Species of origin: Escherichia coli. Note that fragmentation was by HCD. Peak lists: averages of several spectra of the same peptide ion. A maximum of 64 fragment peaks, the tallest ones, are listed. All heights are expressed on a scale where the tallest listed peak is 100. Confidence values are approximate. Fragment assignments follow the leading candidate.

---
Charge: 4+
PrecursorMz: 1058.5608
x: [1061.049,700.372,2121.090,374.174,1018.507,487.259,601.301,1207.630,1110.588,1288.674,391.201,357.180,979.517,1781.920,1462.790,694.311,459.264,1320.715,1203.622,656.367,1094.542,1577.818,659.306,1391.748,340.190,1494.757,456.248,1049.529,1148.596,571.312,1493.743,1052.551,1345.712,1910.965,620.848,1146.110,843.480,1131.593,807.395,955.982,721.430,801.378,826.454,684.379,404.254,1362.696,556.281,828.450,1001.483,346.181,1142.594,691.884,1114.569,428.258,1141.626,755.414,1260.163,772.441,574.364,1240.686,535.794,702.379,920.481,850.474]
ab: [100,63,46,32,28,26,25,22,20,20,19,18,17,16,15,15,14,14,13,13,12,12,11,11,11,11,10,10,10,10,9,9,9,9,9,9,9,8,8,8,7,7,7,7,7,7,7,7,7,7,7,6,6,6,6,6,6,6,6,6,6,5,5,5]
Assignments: y3 +KEK 404.254 | y5 +GL 574.364 | y6 +F 721.430 | y7 +E 850.474 | y8 +E 979.517 | y9 +D 1094.542 | y10 +L 1207.630 | y11 +I 1320.715 | y12 +A 1391.748 | y13 +A 1462.790 | y14 +D 1577.818 | y16 +GF 1781.920 | y17 +E 1910.965 | y17++ 955.982 | y19 +PI 2121.090 | y19++ 1061.049 | y20++ +V 1110.588 | y21++ +A 1146.110 | y22++ +D 1203.622 | y23++ +L 1260.163 | y24++ +G 1288.674 | b3 +Q(pyro)VY 374.174 | b4 +L 487.259 | b5 +N 601.301 | b6 +V 700.372 | b9 +GNF 1018.507 | b10 +L 1131.593 | b9-NH3 1001.483 | b10-NH3 1114.569 | a3 346.181 | a4 459.264 | int(PIE) 340.190 | int(GLDA) 357.180 | int(YLN) 391.201 | int(GLKE) 428.258 | int(PIEGFD) 659.306
Peptide call: Q(pyro)VYLNVGNFLLGVAALGLDAVPIEGFDAAILDEEFGLKEK - 0.99
Modifications: cyclisation to pyroglutamate on Q1 | Chemical formula: C197H304N44O59 | Order not shown by the fragments: Q1-Y3, G7-F9, L11-L16, P22-I23, G25-F26, G36-L37, K38-K40